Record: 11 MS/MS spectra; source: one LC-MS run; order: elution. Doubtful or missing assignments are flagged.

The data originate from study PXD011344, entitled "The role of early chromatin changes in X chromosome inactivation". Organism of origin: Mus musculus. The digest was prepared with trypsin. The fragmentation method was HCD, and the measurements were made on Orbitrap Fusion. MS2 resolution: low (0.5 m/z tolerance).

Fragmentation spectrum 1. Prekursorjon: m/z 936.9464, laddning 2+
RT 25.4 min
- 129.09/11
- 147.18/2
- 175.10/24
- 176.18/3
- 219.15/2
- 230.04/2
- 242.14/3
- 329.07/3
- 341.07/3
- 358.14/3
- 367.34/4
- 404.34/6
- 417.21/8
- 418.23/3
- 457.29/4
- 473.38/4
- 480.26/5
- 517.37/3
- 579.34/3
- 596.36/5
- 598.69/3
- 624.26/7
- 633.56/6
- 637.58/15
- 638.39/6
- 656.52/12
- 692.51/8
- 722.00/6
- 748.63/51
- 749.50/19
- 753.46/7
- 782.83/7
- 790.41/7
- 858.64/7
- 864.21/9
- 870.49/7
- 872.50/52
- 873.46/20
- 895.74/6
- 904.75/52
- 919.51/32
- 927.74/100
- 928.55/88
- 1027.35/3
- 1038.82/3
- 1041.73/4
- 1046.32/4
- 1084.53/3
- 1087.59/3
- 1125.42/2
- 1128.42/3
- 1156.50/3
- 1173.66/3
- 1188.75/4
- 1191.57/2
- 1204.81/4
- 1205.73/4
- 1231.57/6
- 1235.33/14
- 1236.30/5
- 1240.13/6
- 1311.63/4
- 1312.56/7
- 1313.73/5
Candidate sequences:
#1 MGAGLGHGMDRVGSEIER via the M+1 peak, probability 75%
Peak assignments: 175.10 = y1, 242.14 = b3-H2O, 417.21 = y3, 418.23 = y3 13C, 624.26 = b7, 722.00 = y13++, 927.74 = parent-H2O++, 1173.66 = y10-H2O, 1191.57 = y10, 1231.57 = y11-NH3

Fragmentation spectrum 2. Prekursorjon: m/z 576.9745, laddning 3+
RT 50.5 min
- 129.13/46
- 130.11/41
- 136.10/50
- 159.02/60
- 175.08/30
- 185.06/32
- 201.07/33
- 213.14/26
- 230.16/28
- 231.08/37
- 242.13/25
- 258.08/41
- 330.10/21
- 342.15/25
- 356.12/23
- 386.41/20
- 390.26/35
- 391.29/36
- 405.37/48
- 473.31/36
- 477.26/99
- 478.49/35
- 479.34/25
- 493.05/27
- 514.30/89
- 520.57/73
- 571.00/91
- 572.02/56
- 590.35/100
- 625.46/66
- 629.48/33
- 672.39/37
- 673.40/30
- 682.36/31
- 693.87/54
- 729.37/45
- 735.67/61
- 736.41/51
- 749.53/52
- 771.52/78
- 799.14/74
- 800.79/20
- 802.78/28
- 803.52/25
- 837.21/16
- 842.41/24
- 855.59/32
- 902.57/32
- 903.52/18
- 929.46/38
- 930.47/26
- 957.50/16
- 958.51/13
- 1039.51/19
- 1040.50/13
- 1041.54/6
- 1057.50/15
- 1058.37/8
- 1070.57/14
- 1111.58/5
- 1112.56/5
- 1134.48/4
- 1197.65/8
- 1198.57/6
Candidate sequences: unidentified

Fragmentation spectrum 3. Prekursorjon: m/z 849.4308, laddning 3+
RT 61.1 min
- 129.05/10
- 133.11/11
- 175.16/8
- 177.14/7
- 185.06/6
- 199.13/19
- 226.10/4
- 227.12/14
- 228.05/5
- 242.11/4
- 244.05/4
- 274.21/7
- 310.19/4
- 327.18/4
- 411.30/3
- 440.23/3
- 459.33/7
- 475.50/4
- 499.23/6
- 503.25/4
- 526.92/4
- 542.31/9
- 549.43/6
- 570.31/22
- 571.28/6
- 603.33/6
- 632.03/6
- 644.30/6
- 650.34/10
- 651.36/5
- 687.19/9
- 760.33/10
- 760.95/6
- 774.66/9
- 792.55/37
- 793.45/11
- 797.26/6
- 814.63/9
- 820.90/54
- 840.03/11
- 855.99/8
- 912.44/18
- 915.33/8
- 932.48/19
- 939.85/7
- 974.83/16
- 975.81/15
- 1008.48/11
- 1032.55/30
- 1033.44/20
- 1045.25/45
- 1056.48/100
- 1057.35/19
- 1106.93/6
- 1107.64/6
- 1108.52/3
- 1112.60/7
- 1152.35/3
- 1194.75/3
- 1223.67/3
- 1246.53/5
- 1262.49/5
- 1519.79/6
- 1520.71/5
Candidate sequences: no peptide assigned

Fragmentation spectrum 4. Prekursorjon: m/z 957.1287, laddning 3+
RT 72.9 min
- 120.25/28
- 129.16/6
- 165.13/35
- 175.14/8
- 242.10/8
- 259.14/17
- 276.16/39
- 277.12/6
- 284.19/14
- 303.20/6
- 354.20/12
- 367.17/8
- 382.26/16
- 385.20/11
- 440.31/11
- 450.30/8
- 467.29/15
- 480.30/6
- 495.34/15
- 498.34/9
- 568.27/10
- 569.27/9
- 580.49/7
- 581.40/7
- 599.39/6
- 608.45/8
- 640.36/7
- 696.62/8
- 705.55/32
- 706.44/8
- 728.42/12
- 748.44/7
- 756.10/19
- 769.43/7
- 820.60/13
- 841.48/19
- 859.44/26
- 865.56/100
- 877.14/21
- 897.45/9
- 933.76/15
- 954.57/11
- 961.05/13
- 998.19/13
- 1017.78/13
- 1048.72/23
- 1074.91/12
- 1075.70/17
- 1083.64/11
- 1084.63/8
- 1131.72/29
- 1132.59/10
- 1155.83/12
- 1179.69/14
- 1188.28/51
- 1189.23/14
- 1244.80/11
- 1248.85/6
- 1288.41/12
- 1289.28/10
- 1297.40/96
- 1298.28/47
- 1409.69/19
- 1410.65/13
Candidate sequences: no confident match

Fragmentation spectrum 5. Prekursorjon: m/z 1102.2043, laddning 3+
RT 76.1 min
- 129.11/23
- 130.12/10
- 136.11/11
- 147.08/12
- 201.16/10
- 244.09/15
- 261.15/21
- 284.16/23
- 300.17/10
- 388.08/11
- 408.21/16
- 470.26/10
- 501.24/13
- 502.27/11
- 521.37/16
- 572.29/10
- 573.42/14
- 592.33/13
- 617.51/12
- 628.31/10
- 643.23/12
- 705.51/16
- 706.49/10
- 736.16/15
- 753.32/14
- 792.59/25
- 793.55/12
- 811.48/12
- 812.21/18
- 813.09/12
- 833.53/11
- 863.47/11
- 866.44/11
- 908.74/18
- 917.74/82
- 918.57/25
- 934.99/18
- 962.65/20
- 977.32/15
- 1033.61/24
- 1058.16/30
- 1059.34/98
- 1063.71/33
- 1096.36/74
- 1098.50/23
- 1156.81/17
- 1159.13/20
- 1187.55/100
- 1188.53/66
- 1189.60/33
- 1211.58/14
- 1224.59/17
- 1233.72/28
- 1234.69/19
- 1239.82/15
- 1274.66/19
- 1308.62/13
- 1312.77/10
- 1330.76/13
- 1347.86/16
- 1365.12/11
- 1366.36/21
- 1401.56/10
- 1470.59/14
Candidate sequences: unidentified

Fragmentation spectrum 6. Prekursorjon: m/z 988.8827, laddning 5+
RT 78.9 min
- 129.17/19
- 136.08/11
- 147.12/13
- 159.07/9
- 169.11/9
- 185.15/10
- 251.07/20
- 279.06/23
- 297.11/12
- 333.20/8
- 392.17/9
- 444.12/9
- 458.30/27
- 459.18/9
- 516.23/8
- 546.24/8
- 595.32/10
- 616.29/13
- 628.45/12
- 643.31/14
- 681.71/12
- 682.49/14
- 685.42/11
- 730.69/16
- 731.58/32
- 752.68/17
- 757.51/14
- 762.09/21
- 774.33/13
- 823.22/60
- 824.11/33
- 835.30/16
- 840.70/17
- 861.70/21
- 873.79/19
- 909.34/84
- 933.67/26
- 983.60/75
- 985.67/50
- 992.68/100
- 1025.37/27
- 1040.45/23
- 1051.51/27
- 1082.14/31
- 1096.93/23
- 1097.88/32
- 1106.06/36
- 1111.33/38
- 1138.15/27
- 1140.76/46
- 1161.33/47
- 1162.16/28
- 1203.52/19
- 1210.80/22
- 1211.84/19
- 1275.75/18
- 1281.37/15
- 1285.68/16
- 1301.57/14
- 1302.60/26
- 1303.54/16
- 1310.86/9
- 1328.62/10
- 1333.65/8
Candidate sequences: unknown

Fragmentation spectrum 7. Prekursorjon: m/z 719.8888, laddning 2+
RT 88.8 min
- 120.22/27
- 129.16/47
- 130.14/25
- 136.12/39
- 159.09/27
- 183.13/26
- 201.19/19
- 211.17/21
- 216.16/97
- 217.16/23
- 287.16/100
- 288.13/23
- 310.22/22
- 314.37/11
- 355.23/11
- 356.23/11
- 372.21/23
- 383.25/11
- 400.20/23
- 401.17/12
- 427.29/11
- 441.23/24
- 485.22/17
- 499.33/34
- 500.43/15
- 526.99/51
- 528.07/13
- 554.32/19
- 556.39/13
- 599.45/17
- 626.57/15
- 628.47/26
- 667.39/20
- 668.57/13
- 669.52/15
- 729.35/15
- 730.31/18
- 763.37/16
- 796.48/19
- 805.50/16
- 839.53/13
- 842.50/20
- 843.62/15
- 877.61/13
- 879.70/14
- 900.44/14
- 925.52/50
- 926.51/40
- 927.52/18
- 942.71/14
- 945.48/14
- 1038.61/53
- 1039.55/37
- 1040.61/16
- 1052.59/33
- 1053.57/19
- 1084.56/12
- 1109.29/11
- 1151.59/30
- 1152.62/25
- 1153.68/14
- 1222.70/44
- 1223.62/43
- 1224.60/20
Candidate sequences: no peptide assigned

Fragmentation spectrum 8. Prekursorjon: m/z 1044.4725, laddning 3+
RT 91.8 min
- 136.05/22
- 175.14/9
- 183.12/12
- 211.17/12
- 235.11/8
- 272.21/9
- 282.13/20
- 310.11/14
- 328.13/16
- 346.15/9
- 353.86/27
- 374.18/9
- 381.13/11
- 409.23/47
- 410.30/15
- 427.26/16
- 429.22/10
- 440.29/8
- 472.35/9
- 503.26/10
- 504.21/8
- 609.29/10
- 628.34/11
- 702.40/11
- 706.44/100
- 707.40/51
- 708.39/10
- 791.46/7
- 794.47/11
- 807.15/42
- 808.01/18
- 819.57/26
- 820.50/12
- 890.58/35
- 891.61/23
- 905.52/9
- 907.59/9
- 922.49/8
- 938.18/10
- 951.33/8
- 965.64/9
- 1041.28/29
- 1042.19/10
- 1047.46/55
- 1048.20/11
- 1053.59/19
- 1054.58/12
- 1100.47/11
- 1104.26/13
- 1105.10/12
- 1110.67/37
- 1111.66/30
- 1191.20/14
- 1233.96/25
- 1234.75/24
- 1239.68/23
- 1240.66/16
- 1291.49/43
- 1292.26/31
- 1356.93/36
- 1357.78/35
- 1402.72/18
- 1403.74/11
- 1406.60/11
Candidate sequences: no peptide assigned

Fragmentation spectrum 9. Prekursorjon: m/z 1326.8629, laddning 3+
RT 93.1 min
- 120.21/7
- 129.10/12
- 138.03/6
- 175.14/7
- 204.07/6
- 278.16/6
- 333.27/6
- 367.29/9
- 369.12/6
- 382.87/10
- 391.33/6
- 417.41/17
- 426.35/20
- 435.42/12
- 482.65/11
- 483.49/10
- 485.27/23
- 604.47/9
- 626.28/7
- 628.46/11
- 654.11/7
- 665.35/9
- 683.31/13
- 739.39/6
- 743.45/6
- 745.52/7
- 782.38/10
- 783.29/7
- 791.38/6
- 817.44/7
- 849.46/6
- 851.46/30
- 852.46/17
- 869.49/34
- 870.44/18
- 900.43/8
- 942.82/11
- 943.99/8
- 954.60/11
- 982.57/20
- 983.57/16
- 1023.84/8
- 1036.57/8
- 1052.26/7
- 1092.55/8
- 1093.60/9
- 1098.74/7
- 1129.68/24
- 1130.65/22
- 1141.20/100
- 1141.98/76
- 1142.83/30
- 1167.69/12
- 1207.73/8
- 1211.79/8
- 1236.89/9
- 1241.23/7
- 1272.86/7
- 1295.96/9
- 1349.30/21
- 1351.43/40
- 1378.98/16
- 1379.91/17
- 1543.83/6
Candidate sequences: unidentified

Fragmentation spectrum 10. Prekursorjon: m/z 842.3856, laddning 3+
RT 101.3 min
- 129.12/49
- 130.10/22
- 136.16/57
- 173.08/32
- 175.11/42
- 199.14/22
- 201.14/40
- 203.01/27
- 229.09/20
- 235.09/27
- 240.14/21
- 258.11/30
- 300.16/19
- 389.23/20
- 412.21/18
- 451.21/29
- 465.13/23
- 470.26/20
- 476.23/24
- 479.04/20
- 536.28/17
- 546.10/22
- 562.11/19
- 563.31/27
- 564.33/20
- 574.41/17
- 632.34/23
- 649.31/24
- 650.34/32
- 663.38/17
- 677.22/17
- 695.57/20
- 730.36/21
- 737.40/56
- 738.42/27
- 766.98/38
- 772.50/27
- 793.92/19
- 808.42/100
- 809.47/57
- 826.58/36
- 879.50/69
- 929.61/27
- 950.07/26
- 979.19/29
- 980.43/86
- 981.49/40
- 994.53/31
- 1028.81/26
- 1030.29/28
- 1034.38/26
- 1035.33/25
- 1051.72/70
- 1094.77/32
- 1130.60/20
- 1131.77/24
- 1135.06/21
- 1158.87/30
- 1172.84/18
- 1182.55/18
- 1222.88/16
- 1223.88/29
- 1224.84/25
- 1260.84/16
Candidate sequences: no confident match

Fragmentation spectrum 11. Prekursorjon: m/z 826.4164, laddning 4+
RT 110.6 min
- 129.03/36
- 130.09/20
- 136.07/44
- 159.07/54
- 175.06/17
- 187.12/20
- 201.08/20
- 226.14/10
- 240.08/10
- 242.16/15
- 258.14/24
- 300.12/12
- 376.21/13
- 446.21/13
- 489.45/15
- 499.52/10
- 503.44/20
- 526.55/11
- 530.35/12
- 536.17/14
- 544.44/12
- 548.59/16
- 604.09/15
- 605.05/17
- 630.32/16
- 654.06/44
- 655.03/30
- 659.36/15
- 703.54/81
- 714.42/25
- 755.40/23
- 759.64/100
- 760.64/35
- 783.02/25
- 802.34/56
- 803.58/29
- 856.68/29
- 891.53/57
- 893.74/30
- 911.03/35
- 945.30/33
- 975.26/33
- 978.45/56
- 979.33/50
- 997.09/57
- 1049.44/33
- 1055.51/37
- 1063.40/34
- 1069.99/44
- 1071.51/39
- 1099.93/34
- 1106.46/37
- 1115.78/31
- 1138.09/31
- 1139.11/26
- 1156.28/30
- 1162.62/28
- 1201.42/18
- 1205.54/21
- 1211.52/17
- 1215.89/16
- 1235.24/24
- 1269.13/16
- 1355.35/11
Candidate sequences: no reliable match